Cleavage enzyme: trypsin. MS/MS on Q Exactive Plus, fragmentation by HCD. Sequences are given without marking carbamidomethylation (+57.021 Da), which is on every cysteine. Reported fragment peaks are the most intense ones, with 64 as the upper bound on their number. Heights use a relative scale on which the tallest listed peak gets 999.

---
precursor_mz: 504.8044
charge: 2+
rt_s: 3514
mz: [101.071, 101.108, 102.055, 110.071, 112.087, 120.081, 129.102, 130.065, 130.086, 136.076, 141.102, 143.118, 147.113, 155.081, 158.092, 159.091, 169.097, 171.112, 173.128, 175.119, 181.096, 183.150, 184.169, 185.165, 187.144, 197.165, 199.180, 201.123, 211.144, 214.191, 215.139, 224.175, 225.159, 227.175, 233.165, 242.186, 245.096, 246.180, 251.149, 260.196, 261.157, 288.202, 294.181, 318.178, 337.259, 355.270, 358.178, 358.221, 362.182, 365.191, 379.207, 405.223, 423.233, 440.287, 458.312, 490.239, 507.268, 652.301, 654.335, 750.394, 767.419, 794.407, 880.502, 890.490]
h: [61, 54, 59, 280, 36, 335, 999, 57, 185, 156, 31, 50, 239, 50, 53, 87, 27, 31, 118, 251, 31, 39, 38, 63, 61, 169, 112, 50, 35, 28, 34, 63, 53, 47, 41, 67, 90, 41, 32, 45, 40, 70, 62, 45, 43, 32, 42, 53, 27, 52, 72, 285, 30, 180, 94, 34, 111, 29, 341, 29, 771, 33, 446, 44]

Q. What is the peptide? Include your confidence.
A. KLLFQGFR
Confidence: almost certain

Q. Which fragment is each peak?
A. 767.419 is y6, 880.502 is y7, 654.335 is y5, 120.081 is immonium F, 175.119 is y1, 507.268 is y4, 379.207 is y3, 242.186 is b2, 224.175 is b2-H2O, 101.071 is immonium Q, 101.108 is a1, 225.159 is b2-NH3, 158.092 is y1-NH3, 337.259 is b3-H2O, 112.087 is immonium R-NH3, 490.239 is y4-NH3, 355.270 is b3, 750.394 is y6-NH3, 214.191 is a2, 362.182 is y3-NH3

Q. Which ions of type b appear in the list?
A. b2 and b3.

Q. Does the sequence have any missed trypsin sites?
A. The missed-cleavage count is 1, with no cut after K1.

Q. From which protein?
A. Serine/threonine-protein kinase B-raf (BRAF, P15056), residues 253 to 260.

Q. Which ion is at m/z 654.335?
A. m/z 654.335 = y5; the last 5 residues (FQGFR), charge 1+.